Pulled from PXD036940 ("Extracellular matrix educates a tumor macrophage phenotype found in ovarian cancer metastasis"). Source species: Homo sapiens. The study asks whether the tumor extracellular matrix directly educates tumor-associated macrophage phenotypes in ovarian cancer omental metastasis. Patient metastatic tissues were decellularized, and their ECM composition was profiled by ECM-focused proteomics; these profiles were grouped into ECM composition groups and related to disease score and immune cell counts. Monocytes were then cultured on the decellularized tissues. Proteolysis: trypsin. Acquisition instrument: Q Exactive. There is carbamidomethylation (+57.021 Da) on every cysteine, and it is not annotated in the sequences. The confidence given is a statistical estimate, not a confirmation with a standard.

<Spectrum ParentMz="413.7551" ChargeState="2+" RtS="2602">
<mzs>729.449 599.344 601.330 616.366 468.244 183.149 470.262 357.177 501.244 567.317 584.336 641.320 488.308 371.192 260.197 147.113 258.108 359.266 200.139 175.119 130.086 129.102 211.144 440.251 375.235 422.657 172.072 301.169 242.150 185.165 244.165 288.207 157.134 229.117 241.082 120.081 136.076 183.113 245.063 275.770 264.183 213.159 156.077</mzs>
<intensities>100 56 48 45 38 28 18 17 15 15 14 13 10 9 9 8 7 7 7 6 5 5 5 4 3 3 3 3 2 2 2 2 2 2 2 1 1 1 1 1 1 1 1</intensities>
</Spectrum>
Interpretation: PIQEVLK (almost certain)
Modified residues: none | Matched intensity: 75% | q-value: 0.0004 | Order not fixed by the main ion series: none
Peak identities:
mz,ion
129.102,y1-H2O
130.086,y1-NH3
147.113,y1
183.149,a2
185.165,internal-VL-CO
211.144,b2
213.159,internal-VL
229.117,internal-EV
242.150,internal-IQ
258.108,internal-QE
260.197,y2
357.177,internal-QEV
359.266,y3
371.192,internal-IQE
440.251,a4
468.244,b4
470.262,internal-IQEV
488.308,y4
567.317,b5
599.344,y5-NH3
616.366,y5
729.449,y6